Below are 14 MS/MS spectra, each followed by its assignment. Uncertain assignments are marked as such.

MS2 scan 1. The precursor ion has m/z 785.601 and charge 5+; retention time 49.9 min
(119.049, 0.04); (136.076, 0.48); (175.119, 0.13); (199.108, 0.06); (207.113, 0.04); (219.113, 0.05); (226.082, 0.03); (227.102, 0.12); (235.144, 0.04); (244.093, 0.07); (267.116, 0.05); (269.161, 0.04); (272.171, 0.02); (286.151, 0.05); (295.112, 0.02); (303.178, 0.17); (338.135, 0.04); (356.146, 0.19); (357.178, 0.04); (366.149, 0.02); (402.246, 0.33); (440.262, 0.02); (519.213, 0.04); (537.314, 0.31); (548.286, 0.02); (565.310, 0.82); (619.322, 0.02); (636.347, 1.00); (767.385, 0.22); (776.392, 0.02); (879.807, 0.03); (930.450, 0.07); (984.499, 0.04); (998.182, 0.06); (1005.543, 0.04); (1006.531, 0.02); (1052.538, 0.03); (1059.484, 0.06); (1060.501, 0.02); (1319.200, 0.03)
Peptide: C(+57.02)PHPLLRPPPSAAPQAILC(+57.02)HPSLQPEEYMAYVQR
Reliability: 0.60
Next best: anything else [0.40]
Matched peaks:
175.119,y1
303.178,y2
402.246,y3
565.310,y4
636.347,y5
767.385,y6
930.450,y7
1059.484,y8
286.151,y2-NH3
548.286,y4-NH3
619.322,y5-NH3
199.108,int. PE-CO
227.102,int. PE
267.116,int. YM-CO
295.112,int. YM
338.135,int. PEE-H2O
356.146,int. PEE
366.149,int. YMA
519.213,int. PEEY
136.076,immonium Y

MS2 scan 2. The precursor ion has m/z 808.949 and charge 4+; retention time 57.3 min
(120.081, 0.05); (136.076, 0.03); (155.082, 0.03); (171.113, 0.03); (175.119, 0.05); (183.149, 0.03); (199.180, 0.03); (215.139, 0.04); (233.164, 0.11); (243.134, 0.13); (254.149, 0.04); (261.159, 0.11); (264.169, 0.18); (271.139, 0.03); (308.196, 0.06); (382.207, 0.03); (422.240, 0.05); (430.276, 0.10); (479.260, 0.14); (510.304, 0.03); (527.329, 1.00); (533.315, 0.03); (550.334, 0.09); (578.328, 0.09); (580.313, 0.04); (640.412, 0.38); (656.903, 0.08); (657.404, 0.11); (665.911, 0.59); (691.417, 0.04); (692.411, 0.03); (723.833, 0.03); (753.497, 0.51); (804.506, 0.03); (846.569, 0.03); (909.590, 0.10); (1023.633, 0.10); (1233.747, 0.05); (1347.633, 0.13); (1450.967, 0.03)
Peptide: IFVYWTHEDGVLELVTPPLNGVILPGVVR
Reliability: 0.90
Chemical formula: C154H238N36O40
Theoretical neutral mass: 3231.7696 Da
Explained intensity: 88%
Bond coverage: 10 of 28
Organism: Homo sapiens
Matched peaks:
175.119,y1
430.276,y4
527.329,y5
264.169,y5^2+
640.412,y6
753.497,y7
909.590,y9
1023.633,y10
665.911,y13^2+
261.159,b2
1347.633,b11
510.304,y5-NH3
657.404,y13-NH3^2+
233.164,a2
155.082,int. PG
215.139,int. LE-CO
243.134,int. LE
254.149,int. PGV
271.139,int. NGV
308.196,int. PPL
382.207,int. PLNG
422.240,int. PPLN
479.260,int. PPLNG
578.328,int. PPLNGV
120.081,immonium F
136.076,immonium Y

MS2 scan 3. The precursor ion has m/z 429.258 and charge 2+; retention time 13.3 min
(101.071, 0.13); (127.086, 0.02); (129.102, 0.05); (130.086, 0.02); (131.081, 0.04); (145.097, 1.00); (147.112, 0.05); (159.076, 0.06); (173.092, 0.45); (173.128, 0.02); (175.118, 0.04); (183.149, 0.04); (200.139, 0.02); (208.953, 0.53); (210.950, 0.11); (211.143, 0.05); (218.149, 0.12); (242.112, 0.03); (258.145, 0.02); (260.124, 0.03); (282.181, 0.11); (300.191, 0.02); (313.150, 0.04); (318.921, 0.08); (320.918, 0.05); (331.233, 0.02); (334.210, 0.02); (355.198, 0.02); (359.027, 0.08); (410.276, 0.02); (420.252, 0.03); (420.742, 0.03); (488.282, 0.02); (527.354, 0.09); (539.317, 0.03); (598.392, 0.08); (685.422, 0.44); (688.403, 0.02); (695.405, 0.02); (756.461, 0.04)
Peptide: TASAVPLAK
Reliability: 0.99
Chemical formula: C38H68N10O12
Theoretical neutral mass: 856.5018 Da
Explained intensity: 72%
Bond coverage: 7 of 8
Organism: Homo sapiens
Matched peaks:
147.112,y1
218.149,y2
331.233,y3
527.354,y5
598.392,y6
685.422,y7
756.461,y8
173.092,b2
260.124,b3
129.102,y1-H2O
130.086,y1-NH3
200.139,y2-H2O
410.276,y4-H2O
334.210,y7-H2O^2+
242.112,b3-H2O
313.150,b4-H2O
145.097,a2
420.252,precursor-H2O^2+
420.742,precursor-NH3^2+
131.081,int. AS-CO
159.076,int. AS
183.149,int. PL-CO
211.143,int. PL
258.145,int. SAV
282.181,int. PLA
355.198,int. SAVP

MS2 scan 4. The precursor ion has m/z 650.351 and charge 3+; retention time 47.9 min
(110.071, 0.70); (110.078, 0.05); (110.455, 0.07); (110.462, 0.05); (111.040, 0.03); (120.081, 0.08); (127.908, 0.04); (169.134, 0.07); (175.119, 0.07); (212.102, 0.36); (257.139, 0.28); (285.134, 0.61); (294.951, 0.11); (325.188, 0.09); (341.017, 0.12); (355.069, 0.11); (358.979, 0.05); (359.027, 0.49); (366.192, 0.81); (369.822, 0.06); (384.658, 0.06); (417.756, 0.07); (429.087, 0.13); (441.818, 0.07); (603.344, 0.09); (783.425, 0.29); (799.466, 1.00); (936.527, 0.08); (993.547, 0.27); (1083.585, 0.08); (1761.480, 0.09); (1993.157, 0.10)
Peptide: HFVPNITFGHPVVESLR
Reliability: 0.90
Chemical formula: C91H137N25O23
Theoretical neutral mass: 1948.0319 Da
Explained intensity: 72%
Bond coverage: 7 of 16
Matched peaks:
175.119,y1
603.344,y5
799.466,y7
936.527,y8
993.547,y9
783.425,y14^2+
285.134,b2
366.192,b3-H2O
257.139,a2
212.102,int. PN
325.188,int. PNI
110.071,immonium H
120.081,immonium F

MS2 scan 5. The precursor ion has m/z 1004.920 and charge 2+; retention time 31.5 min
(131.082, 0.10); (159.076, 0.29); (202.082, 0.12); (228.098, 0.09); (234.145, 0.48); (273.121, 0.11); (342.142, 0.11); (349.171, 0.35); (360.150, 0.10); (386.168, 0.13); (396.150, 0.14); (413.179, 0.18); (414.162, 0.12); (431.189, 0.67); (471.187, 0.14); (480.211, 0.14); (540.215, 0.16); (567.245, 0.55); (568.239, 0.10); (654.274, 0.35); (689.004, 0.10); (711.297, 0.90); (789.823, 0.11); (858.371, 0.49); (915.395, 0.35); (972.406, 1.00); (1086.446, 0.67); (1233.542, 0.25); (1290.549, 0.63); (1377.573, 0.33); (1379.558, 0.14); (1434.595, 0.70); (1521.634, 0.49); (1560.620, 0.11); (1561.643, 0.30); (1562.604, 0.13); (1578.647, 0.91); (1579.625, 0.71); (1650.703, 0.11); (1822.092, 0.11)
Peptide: SASNAGSGSGFNGGFGSSMDSK
Reliability: 0.99
Chemical formula: C80H121N25O34S
Theoretical neutral mass: 2007.8228 Da
Explained intensity: 84%
Bond coverage: 17 of 21
Organism: Homo sapiens
Matched peaks:
234.145,y2
349.171,y3
480.211,y4
567.245,y5
654.274,y6
711.297,y7
858.371,y8
915.395,y9
972.406,y10
1086.446,y11
1290.549,y13
1377.573,y14
1434.595,y15
1521.634,y16
1578.647,y17
789.823,y17^2+
159.076,b2
360.150,b4
431.189,b5
1560.620,y17-H2O
1561.643,y17-NH3
228.098,b3-H2O
342.142,b4-H2O
413.179,b5-H2O
414.162,b5-NH3
471.187,b6-NH3
131.082,a2
202.082,int. SN
273.121,int. ASN

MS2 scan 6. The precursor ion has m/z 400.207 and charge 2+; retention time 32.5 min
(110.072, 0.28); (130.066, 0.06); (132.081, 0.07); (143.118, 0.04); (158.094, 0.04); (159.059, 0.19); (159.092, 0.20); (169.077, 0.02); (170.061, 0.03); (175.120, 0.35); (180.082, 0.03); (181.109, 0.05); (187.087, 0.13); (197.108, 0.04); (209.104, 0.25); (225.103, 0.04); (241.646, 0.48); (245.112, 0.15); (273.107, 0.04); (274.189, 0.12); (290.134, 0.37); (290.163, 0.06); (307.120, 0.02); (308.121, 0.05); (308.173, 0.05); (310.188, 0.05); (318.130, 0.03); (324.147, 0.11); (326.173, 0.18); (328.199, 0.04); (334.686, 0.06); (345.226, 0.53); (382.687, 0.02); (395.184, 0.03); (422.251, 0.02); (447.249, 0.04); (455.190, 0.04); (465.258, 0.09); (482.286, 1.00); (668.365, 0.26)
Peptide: MWHAVR
Reliability: 0.98
Chemical formula: C36H54N12O7S
Theoretical neutral mass: 798.3959 Da
Explained intensity: 80%
Bond coverage: 5 of 5
Organism: Homo sapiens
Matched peaks:
175.120,y1
274.189,y2
345.226,y3
482.286,y4
241.646,y4^2+
668.365,y5
334.686,y5^2+
318.130,b2
455.190,b3
158.094,y1-NH3
328.199,y3-NH3
465.258,y4-NH3
326.173,y5-NH3^2+
290.134,a2
181.109,int. HA-CO
209.104,int. HA
308.173,int. HAV
324.147,int. WH
395.184,int. WHA
110.072,immonium H
159.092,immonium W

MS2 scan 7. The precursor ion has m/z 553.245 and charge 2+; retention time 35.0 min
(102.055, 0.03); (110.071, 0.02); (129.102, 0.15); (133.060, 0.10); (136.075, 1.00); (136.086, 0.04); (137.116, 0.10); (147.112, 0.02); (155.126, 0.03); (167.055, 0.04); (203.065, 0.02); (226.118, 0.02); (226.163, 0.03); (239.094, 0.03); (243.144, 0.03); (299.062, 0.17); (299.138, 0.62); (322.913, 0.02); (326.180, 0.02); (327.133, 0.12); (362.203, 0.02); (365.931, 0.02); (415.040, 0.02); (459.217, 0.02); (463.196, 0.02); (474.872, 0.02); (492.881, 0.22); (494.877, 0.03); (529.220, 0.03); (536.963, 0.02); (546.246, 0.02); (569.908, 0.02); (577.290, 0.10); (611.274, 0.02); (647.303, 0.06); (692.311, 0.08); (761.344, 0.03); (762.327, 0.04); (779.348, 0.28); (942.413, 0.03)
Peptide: YYSDTNKTN
Reliability: 0.99
Chemical formula: C47H68N12O19
Theoretical neutral mass: 1104.4724 Da
Explained intensity: 67%
Bond coverage: 6 of 8
Organism: Homo sapiens
Matched peaks:
133.060,y1
362.203,y3
577.290,y5
692.311,y6
779.348,y7
942.413,y8
327.133,b2
459.217,y4-NH3
761.344,y7-H2O
762.327,y7-NH3
463.196,y8-NH3^2+
299.138,a2
203.065,int. SD
243.144,int. NK
136.075,immonium Y

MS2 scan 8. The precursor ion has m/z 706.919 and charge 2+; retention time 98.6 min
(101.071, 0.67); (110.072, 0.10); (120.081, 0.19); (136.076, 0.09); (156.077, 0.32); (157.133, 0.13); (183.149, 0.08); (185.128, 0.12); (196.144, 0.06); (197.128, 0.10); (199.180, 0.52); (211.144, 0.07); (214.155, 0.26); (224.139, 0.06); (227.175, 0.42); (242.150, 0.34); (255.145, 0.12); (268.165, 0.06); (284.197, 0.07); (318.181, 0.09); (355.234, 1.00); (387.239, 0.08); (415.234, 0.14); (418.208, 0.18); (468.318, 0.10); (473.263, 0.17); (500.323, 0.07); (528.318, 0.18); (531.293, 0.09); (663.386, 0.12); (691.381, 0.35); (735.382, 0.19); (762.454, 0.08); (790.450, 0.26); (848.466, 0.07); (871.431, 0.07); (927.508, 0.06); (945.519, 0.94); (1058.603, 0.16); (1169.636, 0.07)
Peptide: LLQLPLGFLYVH
Reliability: 0.99
Chemical formula: C71H109N15O15
Theoretical neutral mass: 1411.8228 Da
Explained intensity: 85%
Bond coverage: 9 of 11
Organism: Homo sapiens
Matched peaks:
156.077,y1
255.145,y2
418.208,y3
531.293,y4
735.382,y6
848.466,y7
945.519,y8
473.263,y8^2+
1058.603,y9
227.175,b2
355.234,b3
468.318,b4
1169.636,y10-NH3
199.180,a2
183.149,int. LP-CO
211.144,int. LP
214.155,int. LQ-CO
242.150,int. LQ
268.165,int. PLG
318.181,int. LGF
415.234,int. PLGF
528.318,int. PLGFL
691.381,int. PLGFLY
101.071,immonium Q
110.072,immonium H
120.081,immonium F
136.076,immonium Y

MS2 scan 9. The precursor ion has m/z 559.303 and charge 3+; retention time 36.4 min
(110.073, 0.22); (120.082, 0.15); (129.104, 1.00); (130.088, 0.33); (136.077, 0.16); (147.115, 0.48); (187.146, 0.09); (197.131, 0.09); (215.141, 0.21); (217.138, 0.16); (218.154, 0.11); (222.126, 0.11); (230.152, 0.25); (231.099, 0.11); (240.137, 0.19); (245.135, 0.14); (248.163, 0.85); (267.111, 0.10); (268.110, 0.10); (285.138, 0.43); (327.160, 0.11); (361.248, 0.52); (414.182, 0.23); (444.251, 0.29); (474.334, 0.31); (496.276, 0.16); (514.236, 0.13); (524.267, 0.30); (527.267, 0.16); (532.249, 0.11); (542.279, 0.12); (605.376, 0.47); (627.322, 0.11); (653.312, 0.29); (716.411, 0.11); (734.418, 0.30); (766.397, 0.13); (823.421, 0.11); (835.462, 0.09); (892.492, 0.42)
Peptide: (+43.01)-KKFHEAGTEMIITK
Reliability: 0.99
Chemical formula: C74H122N20O22S
Theoretical neutral mass: 1674.8763 Da
Explained intensity: 75%
Bond coverage: 8 of 13
Organism: Homo sapiens
Matched peaks:
147.115,y1
248.163,y2
361.248,y3
474.334,y4
605.376,y5
734.418,y6
835.462,y7
892.492,y8
129.104,y1-H2O
130.088,y1-NH3
230.152,y2-H2O
716.411,y6-H2O
527.267,b9-H2O^2+
187.146,int. IT-CO
197.131,int. IT-H2O
215.141,int. IT
217.138,int. MI-CO
231.099,int. TE
245.135,int. MI
267.111,int. HE
285.138,int. FH
414.182,int. FHE
542.279,int. KFHE
110.073,immonium H
120.082,immonium F

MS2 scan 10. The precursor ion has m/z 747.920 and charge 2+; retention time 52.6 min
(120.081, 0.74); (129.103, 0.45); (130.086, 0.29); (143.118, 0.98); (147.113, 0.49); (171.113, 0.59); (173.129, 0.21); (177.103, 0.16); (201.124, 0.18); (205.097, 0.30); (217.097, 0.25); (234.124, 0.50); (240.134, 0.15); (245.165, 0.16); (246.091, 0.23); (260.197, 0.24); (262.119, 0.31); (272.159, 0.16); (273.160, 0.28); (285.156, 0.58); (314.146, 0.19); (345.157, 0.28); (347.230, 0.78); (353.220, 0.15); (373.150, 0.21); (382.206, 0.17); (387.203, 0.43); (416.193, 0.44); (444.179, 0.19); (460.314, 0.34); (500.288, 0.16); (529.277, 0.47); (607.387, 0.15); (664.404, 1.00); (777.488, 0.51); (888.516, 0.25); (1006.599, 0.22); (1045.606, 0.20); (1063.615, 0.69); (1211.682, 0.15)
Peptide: GLNFGTQIGFISIK
Reliability: 0.99
Chemical formula: C70H111N17O19
Theoretical neutral mass: 1493.8242 Da
Explained intensity: 71%
Bond coverage: 11 of 13
Organism: Homo sapiens
Matched peaks:
147.113,y1
260.197,y2
347.230,y3
460.314,y4
607.387,y5
664.404,y6
777.488,y7
1006.599,y9
1063.615,y10
171.113,b2
285.156,b3
129.103,y1-H2O
130.086,y1-NH3
888.516,y8-NH3
1045.606,y10-H2O
143.118,a2
173.129,int. IS-CO
177.103,int. FG-CO
201.124,int. IS
205.097,int. FG
234.124,int. NF-CO
262.119,int. NF
120.081,immonium F

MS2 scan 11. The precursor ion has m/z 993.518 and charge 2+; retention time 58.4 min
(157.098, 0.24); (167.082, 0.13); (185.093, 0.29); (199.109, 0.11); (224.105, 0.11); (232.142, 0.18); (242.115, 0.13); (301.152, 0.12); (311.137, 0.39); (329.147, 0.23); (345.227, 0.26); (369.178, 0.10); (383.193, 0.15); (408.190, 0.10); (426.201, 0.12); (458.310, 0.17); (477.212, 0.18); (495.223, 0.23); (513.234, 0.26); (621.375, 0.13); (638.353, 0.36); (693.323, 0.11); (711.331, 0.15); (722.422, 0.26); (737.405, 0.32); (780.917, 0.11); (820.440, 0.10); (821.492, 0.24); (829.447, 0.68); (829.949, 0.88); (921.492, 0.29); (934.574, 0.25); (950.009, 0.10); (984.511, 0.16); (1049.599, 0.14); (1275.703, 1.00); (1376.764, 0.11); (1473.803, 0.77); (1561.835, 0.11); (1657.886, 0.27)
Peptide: SGPSPSPTPEDIVTYILGR
Reliability: 0.99
Chemical formula: C88H140N22O30
Theoretical neutral mass: 1985.0106 Da
Explained intensity: 97%
Bond coverage: 16 of 18
Organism: Homo sapiens
Matched peaks:
232.142,y2
345.227,y3
458.310,y4
621.375,y5
722.422,y6
821.492,y7
934.574,y8
1049.599,y9
1275.703,y11
638.353,y11^2+
1376.764,y12
1473.803,y13
737.405,y13^2+
780.917,y14^2+
1657.886,y15
829.447,y15^2+
921.492,y17^2+
950.009,y18^2+
242.115,b3
329.147,b4
426.201,b5
513.234,b6
711.331,b8
820.440,y15-H2O^2+
224.105,b3-H2O
311.137,b4-H2O
408.190,b5-H2O
495.223,b6-H2O
693.323,b8-H2O
301.152,a4
984.511,precursor-H2O^2+
157.098,int. PS-CO
167.082,int. PS-H2O
185.093,int. PS
199.109,int. PT
369.178,int. PSPS
383.193,int. PSPT
829.949,y15^2+ M+1

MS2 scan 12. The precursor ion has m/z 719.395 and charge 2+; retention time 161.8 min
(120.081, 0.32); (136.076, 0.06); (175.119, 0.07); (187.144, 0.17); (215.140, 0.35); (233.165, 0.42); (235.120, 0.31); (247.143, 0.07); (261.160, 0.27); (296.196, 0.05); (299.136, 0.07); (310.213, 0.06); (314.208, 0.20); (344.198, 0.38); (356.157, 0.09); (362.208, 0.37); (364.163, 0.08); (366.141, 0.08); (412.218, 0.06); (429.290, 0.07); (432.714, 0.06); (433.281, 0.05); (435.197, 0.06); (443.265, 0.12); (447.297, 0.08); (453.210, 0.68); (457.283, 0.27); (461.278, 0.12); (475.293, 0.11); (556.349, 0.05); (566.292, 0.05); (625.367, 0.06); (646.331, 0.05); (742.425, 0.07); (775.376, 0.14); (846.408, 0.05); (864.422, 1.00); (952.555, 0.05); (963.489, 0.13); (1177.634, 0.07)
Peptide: FITLVPSNLPHEA
Reliability: 0.99
Chemical formula: C67H104N16O19
Theoretical neutral mass: 1436.7664 Da
Explained intensity: 86%
Bond coverage: 7 of 12
Organism: Homo sapiens
Matched peaks:
356.157,y3
453.210,y4
566.292,y5
864.422,y8
432.714,y8^2+
963.489,y9
1177.634,y11
261.160,b2
362.208,b3
475.293,b4
435.197,y4-H2O
846.408,y8-H2O
344.198,b3-H2O
457.283,b4-H2O
556.349,b5-H2O
233.165,a2
447.297,a4
187.144,int. IT-CO
215.140,int. IT
235.120,int. PH
296.196,int. TLV-H2O
299.136,int. PSN
310.213,int. LVP
314.208,int. TLV
364.163,int. PHE
412.218,int. PSNL
646.331,int. PSNLPH
120.081,immonium F

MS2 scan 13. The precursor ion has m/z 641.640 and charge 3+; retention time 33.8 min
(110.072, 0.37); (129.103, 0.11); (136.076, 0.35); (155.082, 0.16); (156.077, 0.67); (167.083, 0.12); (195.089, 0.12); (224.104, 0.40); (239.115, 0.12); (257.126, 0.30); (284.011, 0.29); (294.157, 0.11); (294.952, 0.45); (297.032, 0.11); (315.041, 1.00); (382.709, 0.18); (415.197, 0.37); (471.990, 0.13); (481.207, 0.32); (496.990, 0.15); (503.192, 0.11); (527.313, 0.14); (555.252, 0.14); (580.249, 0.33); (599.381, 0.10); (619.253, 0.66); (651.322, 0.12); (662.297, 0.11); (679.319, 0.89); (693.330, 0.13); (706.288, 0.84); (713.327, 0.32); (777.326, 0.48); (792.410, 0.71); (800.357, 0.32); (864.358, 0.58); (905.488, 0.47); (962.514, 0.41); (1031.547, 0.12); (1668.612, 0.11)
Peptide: GDNVGHVIIGPSASGM(+15.99)GTTH
Reliability: 0.99
Chemical formula: C79H127N25O29S
Theoretical neutral mass: 1921.8952 Da
Explained intensity: 69%
Bond coverage: 12 of 19
Organism: Homo sapiens
Matched peaks:
156.077,y1
257.126,y2
415.197,y4
619.253,y6
706.288,y7
777.326,y8
864.358,y9
481.207,y10^2+
580.249,b6
679.319,b7
792.410,b8
905.488,b9
962.514,b10
239.115,y2-H2O
555.252,y6-CH4SO
713.327,y8-CH4SO
800.357,y9-CH4SO
662.297,b7-NH3
651.322,a7
155.082,int. GP
195.089,int. GH
294.157,int. VGH
110.072,immonium H

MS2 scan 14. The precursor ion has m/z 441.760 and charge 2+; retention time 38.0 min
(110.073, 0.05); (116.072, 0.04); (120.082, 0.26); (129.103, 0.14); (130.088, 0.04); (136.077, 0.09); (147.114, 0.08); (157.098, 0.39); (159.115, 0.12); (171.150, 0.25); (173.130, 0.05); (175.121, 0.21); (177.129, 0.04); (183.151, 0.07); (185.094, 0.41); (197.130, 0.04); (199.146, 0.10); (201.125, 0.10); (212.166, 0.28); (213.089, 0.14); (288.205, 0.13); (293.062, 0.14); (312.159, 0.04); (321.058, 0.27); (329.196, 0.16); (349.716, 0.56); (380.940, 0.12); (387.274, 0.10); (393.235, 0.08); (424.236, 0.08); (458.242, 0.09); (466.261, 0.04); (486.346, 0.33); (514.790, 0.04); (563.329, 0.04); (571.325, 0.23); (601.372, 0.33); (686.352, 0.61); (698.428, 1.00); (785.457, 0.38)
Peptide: PSPDVVLR
Reliability: 0.99
Chemical formula: C39H67N11O12
Theoretical neutral mass: 881.4971 Da
Explained intensity: 58%
Bond coverage: 7 of 7
Organism: Homo sapiens
Matched peaks:
175.121,y1
288.205,y2
387.274,y3
486.346,y4
601.372,y5
698.428,y6
349.716,y6^2+
785.457,y7
393.235,y7^2+
185.094,b2
157.098,a2
171.150,int. VV-CO
199.146,int. VV
213.089,int. PD
312.159,int. PDV

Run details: The sample analysed here came from Homo sapiens. The method of fragmentation was HCD.